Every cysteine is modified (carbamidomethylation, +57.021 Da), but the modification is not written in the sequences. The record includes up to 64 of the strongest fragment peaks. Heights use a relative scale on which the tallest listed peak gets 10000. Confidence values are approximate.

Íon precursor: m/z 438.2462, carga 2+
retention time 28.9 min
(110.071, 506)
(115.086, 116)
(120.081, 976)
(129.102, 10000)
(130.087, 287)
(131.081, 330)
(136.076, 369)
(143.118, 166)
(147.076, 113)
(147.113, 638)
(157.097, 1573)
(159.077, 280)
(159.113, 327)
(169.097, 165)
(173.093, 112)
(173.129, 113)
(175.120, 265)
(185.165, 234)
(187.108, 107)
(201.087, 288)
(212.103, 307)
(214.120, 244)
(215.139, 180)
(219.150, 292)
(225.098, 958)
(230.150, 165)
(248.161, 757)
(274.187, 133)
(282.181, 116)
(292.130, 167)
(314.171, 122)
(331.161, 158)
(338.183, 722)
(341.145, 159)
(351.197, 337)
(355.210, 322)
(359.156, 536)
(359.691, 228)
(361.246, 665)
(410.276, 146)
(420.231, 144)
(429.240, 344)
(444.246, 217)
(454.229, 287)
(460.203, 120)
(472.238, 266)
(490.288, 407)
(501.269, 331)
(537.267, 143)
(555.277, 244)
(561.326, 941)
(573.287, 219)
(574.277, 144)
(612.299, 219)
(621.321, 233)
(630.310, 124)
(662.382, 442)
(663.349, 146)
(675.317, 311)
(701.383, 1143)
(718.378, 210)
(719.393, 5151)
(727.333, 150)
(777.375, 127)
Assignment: GVGTAELTK (almost certain)
Mods: none
Share of listed intensity explained: 69%
Cleavages seen: 7 of 8
Protein's organism: Danio rerio
Observed mass: 874.478 Da
Order not fixed by the main ion series: G1-V2
Annotation: y1 147.113, y2 248.161, y3 361.246, y4 490.288, y5 561.326, y7 719.393, b2 157.097, b3 214.120, y1-17 130.087, y2-18 230.150, y7-18 701.383, y7-18(2+) 351.197, a2 129.102, precursor-18(2+) 429.240, GT-28 internal 131.081, GT internal 159.077, TA internal 173.093, AE internal 201.087, LT internal 215.139, AEL internal 314.171, GTAE internal 359.156

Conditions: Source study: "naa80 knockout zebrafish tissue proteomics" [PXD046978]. The sample was obtained from Danio rerio. The sample: material: gut; genotype: wild type. Protease for the digest: trypsin. Acquisition: HCD on Orbitrap Exploris 480.